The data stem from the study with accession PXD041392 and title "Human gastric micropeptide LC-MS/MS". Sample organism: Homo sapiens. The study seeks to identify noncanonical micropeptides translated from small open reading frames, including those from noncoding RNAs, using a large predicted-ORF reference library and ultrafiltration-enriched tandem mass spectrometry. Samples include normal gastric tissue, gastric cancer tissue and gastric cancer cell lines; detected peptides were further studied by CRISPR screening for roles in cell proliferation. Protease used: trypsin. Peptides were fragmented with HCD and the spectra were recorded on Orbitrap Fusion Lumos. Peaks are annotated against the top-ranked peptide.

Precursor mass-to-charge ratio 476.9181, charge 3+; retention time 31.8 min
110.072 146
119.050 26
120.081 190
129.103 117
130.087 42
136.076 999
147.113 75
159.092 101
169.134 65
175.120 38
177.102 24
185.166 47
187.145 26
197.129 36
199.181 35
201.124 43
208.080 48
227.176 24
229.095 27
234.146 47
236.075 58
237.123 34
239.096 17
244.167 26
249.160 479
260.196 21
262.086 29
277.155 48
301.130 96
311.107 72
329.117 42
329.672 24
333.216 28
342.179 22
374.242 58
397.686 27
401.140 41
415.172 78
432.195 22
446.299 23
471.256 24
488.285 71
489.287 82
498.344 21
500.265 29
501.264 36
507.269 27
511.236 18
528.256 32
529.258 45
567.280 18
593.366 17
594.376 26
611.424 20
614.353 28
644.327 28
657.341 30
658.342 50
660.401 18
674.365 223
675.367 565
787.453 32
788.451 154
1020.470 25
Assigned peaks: Imm-H 110.072 | Imm-F 120.081 | a2 169.134 | y1 175.120 | b2 197.129 | y4 507.269 | y9++ 567.280 | y5 644.327 | y11-H2O++ 657.341 | y8 1020.470
Peptide matches:
#1 PVVIDNFHNAFR, probability 50%
Precursor neutral mass: 1427.732 Da